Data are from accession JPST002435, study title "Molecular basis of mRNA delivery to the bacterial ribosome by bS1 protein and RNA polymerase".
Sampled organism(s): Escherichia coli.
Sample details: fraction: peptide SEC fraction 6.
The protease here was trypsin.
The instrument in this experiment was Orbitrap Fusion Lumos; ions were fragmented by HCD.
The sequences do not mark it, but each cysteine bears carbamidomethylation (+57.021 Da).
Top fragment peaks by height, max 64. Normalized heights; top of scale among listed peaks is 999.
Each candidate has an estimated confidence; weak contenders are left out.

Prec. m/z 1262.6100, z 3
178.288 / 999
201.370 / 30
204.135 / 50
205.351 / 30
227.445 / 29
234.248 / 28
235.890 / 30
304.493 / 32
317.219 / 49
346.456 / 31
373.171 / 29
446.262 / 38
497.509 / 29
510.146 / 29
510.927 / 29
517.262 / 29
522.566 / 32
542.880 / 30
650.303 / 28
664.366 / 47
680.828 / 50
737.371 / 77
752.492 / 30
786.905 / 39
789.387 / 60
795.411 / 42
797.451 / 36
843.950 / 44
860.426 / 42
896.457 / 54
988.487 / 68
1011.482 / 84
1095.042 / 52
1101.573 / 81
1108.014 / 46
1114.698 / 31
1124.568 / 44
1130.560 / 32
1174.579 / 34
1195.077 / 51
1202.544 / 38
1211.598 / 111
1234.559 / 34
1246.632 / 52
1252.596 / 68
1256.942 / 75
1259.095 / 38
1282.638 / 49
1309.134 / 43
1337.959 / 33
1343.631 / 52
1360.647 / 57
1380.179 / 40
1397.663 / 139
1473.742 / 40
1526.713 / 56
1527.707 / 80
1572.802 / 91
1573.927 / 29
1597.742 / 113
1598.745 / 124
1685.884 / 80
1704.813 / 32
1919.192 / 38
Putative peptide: GRVEEFAAQLGSDIVLQ[+0.9840]CDVAEDASIDTMFAELGK
Estimated probability: 50%
Next best: GRVEEFAAQLGSDIVLQCDVAEDASIDTMFAELGK at M+1 (confidence 45%)
Protein match: Enoyl-[acyl-carrier-protein] reductase [NADH] FabI (fabI, P0AEK5)
Location: 46-80
Marked peaks (first sequence): 204.135 = y2, 317.219 = y3, 373.171 = int(LGSD), 446.262 = y4, 664.366 = y6, 680.828 = b13++, 737.371 = b14++, 786.905 = b15++, 789.387 = b7, 795.411 = y7, 860.426 = b8, 896.457 = y8, 988.487 = b9, 1011.482 = y9, 1095.042 = b20++, 1101.573 = b10, 1124.568 = y10, 1130.560 = b21++, 1195.077 = b22++, 1211.598 = y11, 1252.596 = b23++, 1282.638 = y12, 1343.631 = b13-NH3, 1360.647 = b13, 1397.663 = y13, 1473.742 = b14, 1526.713 = y14, 1527.707 = y14 iso1, 1572.802 = b15, 1597.742 = y15, 1598.745 = y15 iso1, 1685.884 = b16